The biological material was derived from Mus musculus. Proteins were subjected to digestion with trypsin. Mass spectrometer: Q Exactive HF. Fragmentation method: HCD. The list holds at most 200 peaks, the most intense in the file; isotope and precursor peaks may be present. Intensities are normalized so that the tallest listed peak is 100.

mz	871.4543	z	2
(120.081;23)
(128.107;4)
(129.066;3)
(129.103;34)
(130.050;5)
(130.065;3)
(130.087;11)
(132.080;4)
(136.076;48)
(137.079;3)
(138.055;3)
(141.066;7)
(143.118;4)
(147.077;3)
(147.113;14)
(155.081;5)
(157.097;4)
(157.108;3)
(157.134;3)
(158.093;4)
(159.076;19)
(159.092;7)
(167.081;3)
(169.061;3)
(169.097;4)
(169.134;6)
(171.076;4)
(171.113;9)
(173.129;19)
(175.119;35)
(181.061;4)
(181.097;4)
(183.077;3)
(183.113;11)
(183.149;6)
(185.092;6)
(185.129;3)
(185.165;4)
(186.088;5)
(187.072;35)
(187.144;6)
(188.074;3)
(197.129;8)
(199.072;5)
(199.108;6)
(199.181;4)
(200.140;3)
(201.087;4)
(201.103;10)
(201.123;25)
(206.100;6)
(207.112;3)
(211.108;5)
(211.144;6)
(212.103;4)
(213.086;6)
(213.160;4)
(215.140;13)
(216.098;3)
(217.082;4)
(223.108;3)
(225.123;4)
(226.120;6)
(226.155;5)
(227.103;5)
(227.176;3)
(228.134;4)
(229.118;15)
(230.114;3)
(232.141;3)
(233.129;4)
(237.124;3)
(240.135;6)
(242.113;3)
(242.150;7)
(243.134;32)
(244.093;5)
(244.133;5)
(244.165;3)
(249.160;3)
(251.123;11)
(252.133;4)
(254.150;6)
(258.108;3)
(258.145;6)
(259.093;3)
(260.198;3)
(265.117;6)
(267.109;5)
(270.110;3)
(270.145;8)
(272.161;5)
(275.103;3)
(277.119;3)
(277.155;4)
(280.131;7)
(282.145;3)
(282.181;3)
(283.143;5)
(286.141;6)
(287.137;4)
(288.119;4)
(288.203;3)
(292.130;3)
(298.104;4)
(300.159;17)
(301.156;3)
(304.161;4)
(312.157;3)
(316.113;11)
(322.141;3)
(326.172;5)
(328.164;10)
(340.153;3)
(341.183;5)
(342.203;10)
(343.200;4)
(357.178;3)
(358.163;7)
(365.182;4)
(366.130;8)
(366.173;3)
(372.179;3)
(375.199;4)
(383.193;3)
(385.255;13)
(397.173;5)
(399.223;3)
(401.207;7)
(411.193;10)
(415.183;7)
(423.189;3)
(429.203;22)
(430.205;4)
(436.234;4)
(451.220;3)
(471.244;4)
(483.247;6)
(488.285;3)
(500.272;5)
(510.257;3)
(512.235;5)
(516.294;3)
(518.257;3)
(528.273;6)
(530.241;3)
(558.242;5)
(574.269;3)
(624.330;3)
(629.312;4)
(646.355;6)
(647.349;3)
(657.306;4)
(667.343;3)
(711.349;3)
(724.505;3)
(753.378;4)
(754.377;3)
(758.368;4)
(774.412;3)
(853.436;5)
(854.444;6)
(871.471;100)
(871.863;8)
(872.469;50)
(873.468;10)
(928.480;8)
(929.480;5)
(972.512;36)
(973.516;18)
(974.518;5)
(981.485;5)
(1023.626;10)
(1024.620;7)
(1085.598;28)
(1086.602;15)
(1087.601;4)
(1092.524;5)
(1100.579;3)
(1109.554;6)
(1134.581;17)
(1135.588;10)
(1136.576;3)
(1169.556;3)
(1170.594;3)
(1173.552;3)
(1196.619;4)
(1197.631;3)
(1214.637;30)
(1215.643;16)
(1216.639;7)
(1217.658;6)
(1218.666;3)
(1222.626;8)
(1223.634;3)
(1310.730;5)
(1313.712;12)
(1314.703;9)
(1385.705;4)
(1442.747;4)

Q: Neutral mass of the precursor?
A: (m/z − 1.00728) × 2 = 1740.894 Da.

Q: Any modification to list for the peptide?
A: No, none to report.

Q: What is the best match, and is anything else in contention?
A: GELEVELTPQGTLAER (confident)

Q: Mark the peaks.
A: 175.119 [y1+], 304.161 [y2+], 375.199 [y3+], 488.285 [y4+], 646.355 [y6+], 774.412 [y7+], 436.234 [y8++], 972.512 [y9+], 1085.598 [y10+], 1214.637 [y11+], 1313.712 [y12+], 1442.747 [y13+], 187.072 [b2+], 300.159 [b3+], 429.203 [b4+], 528.273 [b5+], 657.306 [b6+], 157.108 [y1-H2O+], 158.093 [y1-NH3+], 287.137 [y2-NH3+], 854.444 [y8-NH3+], 1196.619 [y11-H2O+], 169.061 [b2-H2O+], 282.145 [b3-H2O+], 411.193 [b4-H2O+], 510.257 [b5-H2O+], 853.436 [b8-H2O+], 159.076 [a2+], 272.161 [a3+], 401.207 [a4+], 500.272 [a5+], 629.312 [a6+], 283.143 [internal PQG], 340.153 [internal EVE-H2O], 342.203 [internal LEV], 343.200 [internal GTLA], 358.163 [internal EVE], 372.179 [internal ELE], 471.244 [internal ELEV], 188.074 [b2+ 13C], 430.205 [b4+ 13C], 973.516 [y9+ 13C], 974.518 [y9+ 13C2], 1086.602 [y10+ 13C], 1087.601 [y10+ 13C2], 1197.631 [y11-H2O+ 13C], 1215.643 [y11+ 13C], 1216.639 [y11+ 13C2]

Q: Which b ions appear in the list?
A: b2, b3, b4, b5 and b6.

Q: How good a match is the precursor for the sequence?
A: The calculated value is m/z 871.4520, and the resulting error is +2.7 ppm.